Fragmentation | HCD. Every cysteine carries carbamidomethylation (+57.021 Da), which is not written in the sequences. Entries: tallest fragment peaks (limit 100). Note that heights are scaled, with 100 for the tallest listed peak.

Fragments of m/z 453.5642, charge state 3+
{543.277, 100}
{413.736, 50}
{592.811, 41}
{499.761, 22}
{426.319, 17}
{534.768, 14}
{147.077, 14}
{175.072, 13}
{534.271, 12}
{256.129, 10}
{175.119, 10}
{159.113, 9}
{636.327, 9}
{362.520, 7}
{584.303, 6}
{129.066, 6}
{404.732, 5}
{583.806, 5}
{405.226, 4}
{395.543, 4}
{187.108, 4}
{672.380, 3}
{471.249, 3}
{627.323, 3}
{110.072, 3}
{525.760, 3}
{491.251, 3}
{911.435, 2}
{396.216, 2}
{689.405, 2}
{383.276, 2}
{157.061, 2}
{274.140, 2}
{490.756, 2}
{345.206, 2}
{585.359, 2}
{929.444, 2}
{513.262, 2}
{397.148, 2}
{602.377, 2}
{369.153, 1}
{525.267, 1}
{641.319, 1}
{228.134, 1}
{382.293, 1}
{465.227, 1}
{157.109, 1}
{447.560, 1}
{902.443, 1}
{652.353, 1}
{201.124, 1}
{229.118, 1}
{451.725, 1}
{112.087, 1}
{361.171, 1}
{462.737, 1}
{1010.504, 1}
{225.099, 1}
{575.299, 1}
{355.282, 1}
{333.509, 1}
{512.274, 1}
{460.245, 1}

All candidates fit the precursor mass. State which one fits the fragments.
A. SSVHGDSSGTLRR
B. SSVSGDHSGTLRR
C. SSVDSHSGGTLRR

(B)
How many b and y ions match? 9 for A, 13 for B and 7 for C.

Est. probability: 99%
Assigned peaks: {"Imm-H": 110.072, "Imm-R-NH3": 112.087, "a2": 147.077, "b2-H2O": 157.061, "y1-H2O": 157.109, "internal-SV-CO": 159.113, "b2": 175.072, "y1": 175.119, "internal-SV": 187.108, "internal-HS": 225.099, "b3-H2O": 256.129, "b3": 274.140, "y6 2+": 345.206, "b4": 361.171, "y10 3+": 362.520, "y11 3+": 395.543, "internal-SGDH": 397.148, "y7-H2O 2+": 404.732, "y7-NH3 2+": 405.226, "y7 2+": 413.736, "precursor-H2O 3+": 447.560, "y8-NH3 2+": 462.737, "y8 2+": 471.249, "y9-H2O 2+": 490.756, "y9-NH3 2+": 491.251, "y9 2+": 499.761, "y10-H2O 2+": 534.271, "y10-NH3 2+": 534.768, "y10 2+": 543.277, "y11-H2O 2+": 583.806, "y11-NH3 2+": 584.303, "y11 2+": 592.811, "y5": 602.377, "y12-H2O 2+": 627.323, "y12 2+": 636.327, "y6-NH3": 672.380, "y6": 689.405}